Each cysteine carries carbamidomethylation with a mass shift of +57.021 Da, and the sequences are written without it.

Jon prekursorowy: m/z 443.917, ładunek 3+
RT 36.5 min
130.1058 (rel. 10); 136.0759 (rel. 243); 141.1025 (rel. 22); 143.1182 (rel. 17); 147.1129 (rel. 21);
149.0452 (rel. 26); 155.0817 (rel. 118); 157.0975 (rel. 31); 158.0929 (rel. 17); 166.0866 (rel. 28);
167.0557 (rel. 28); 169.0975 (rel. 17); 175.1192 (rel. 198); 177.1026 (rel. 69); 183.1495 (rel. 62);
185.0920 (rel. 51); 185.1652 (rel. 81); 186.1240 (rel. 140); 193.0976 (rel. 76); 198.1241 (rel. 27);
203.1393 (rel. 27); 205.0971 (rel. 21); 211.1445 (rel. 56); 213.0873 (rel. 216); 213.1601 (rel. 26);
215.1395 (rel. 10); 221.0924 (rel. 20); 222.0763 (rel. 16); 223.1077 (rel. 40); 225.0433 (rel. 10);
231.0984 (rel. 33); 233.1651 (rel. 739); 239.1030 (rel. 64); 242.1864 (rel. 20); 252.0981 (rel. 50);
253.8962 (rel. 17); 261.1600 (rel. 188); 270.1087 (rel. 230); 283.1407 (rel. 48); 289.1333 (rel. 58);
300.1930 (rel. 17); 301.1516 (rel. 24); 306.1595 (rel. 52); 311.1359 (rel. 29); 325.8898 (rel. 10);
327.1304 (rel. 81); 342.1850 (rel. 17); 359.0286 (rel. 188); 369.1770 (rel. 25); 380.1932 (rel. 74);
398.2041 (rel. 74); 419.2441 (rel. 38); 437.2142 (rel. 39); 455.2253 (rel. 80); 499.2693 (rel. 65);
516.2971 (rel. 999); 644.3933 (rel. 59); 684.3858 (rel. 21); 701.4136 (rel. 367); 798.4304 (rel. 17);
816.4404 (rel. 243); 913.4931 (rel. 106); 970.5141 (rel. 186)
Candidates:
  FLVGPDGKPIMR	confident, 99%
Chemical formula: C61H100N16O15S | Bonds covered: 10 of 11 | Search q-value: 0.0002 | Protein match: Glutathione peroxidase (GPX3, A0A9L0SW24) | Protein positions: 193-204 | Neutral mass: 1328.729 Da
Marked peaks: 155.0817 internal GP | 157.0975 internal VG | 158.0929 y1-NH3+ | 175.1192 y1+ | 183.1495 internal PI-CO | 185.0920 internal PD-CO | 185.1652 internal LV-CO | 186.1240 internal GK | 211.1445 internal PI | 213.0873 internal PD | 213.1601 internal LV | 233.1651 a2+ | 261.1600 b2+ | 270.1087 internal GPD | 289.1333 y2-NH3+ | 301.1516 internal DGK | 306.1595 y2+ | 327.1304 internal GPDG | 342.1850 internal PIM | 369.1770 internal VGPD | 398.2041 internal PDGK | 419.2441 y3+ | 499.2693 y4-NH3+ | 516.2971 y4+ | 644.3933 y5+ | 684.3858 y6-NH3+ | 701.4136 y6+ | 798.4304 y7-H2O+ | 816.4404 y7+ | 913.4931 y8+ | 970.5141 y9+

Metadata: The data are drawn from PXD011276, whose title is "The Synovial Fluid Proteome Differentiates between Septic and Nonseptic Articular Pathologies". Species of origin: Equus caballus. Recorded for this sample: material: synovial fluid; health: osteochondrosis; extract: ProteoMiner low-abundance protein enrichment, on-bead tryptic digest. The proteins were cleaved with trypsin. These spectra were measured on Q Exactive.